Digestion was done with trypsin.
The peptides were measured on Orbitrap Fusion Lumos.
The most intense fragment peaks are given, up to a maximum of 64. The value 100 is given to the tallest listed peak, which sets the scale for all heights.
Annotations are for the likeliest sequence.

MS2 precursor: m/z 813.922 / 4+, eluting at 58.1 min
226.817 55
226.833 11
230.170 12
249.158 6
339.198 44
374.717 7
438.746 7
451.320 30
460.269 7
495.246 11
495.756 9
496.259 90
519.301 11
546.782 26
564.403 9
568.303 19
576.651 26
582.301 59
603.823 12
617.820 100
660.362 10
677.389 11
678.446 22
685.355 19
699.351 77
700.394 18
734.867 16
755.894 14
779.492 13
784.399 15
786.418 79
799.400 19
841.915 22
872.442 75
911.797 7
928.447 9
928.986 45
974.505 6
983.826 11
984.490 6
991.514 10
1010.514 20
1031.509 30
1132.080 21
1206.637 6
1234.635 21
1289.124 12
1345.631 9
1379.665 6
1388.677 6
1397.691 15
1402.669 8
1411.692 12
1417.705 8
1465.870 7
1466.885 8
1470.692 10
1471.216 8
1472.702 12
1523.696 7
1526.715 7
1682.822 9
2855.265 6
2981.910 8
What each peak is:
617.82 b9++
496.26 b6++
786.42 y12++
699.35 b10++
582.30 b8++
339.20 b3++
451.32 y1
546.78 b7++
678.45 y4
1234.64 b9
700.39 y10++
1397.69 b10
784.40 b12++
755.89 b11++
779.49 y5
677.39 b3
991.51 b6
660.36 b3-NH3
564.40 y2
374.72 b4++
438.75 b5++
1206.64 a9
Likeliest peptide: (+304.21)-RTDAQN(+0.98)TAAYIGNGDRAETYTGGLK(+304.21)
Confidence: very strong, 98%
PTMs: a TMTpro tag on the N-terminus, deamidation on N6 and a TMTpro tag on K25
Intensity explained: 52%
Bond coverage: 16 of 24
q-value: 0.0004